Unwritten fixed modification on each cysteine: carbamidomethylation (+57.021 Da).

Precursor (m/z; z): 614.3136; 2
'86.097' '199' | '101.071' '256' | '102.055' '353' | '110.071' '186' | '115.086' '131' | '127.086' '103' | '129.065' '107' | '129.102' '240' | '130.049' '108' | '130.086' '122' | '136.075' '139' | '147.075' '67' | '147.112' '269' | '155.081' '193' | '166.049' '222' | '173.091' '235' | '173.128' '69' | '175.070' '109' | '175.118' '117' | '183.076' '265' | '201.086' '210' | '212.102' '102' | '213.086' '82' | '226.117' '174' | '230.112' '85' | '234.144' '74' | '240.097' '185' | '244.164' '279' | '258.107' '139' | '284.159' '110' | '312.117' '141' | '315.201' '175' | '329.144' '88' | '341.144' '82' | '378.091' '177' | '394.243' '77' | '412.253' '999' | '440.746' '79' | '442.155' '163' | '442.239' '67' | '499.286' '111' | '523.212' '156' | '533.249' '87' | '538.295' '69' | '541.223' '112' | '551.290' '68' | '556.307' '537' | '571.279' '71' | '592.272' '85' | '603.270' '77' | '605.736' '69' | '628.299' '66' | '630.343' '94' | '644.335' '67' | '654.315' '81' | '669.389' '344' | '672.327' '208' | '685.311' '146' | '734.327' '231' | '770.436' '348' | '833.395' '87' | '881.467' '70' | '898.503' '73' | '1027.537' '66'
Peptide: EAEQTLGSPPAK (0.99)
Modified residues: none
Chemical formula: C52H86N14O20
Monoisotopic mass: 1226.6143 Da
Precursor error: -1.3 ppm
Share of listed intensity explained: 58%
Bonds covered: 9 of 11
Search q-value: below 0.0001
Source protein: Propionate--CoA ligase (ACSS2, A0A671Z0X7)
Residues: 239-250
Species: Sparus aurata
Measured neutral mass: 1226.613 Da
Order not fixed by the main ion series: E1-A2, P10-A11
Peaks accounted for:
- imm(L/I), 86.097
- imm(Q), 101.071
- a1, 102.055
- y1-H2O, 129.102
- y1-NH3, 130.086
- y1, 147.112
- a2, 173.091
- b2-H2O, 183.076
- b2, 201.086
- internal QT-H2O, 212.102
- internal QT, 230.112
- internal EQ-H2O, 240.097
- internal EQ, 258.107
- b3-H2O, 312.117
- y3, 315.201
- internal AEQ, 329.144
- y4-H2O, 394.243
- y4, 412.253
- y9-H2O 2+, 440.746
- y5, 499.286
- y6-H2O, 538.295
- b5-H2O, 541.223
- y6, 556.307
- y7, 669.389
- y8, 770.436
- y9-NH3, 881.467
- y9, 898.503
- y10, 1027.537

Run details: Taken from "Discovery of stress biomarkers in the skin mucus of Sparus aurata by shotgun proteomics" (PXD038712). The sample originates from Sparus aurata. The digest was prepared with trypsin. The mass spectrometer used for acquisition was Q Exactive.